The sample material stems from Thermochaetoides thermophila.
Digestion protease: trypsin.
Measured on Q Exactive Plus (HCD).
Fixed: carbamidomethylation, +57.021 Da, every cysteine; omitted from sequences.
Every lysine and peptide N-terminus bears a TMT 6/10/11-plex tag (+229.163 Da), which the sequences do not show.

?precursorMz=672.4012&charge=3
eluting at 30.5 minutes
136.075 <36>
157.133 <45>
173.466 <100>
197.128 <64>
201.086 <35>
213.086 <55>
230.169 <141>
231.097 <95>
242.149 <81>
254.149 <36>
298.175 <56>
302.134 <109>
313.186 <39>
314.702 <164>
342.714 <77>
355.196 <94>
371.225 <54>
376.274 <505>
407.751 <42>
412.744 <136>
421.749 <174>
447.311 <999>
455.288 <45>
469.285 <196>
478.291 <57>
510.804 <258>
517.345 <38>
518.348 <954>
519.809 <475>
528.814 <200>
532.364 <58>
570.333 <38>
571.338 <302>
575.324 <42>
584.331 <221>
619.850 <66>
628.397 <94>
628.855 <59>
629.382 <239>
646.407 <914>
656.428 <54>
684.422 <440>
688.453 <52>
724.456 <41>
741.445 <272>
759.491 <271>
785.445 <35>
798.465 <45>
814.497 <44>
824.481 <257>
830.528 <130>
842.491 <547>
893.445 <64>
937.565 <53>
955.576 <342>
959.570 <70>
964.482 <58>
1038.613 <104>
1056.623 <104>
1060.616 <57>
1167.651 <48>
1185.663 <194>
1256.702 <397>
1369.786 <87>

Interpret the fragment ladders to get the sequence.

The precursor is at m/z 672.4012, its charge is 3+, and its neutral mass is 2014.182 Da.

The y ions, taken from the C-terminus, build up from water plus a proton (19.018):
y1 376.274: +357.256 = K(+229.16)
y2 447.311: +71.037 = A
y3 518.348: +71.037 = A
y4 646.407: +128.059 = Q
y5 759.491: +113.084 = L/I
y6 830.528: +71.037 = A
y7 959.570: +129.042 = E
y8 1060.616: +101.046 = T
Last y ion to whole peptide (MH+): 954.57 = residues not identified by this step

b ions in order from the N-terminus, measured from a proton (1.007):
b? 571.338: +570.331 = residues not identified by this step
b? 684.422: +113.084 = L/I
b? 741.445: +57.023 = G
b? 842.491: +101.046 = T
b? 955.576: +113.085 = L/I
b? 1056.623: +101.047 = T
b? 1185.663: +129.040 = E
b? 1256.702: +71.039 = A
b? 1369.786: +113.084 = L/I

That gives [570.331]LGTLTEALQAAK; these steps do not settle the rest. Leu and Ile weigh the same, so both are written L.

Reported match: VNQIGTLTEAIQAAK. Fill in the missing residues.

(+229.16)-VNQ accounts for the 570.331 gap (calc. 570.333).
Whole peptide: calculated 2014.183 Da, measured 2014.182.

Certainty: 99%
Fragment matches: 376.274 y1, 447.311 y2, 518.348 y3, 646.407 y4, 759.491 y5, 830.528 y6, 959.570 y7, 1060.616 y8, 571.338 b3, 684.422 b4, 741.445 b5, 842.491 b6, 955.576 b7, 1056.623 b8, 1185.663 b9, 1256.702 b10, 1369.786 b11, 628.397 y4-H2O, 629.382 y4-NH3, 824.481 b6-H2O, 937.565 b7-H2O, 1038.613 b8-H2O, 1167.651 b9-H2O, 656.428 a4, 814.497 a6, 201.086 int. EA, 213.086 int. TE-H2O, 231.097 int. TE, 242.149 int. QI, 302.134 int. TEA, 313.186 int. AIQ, 230.169 tag ion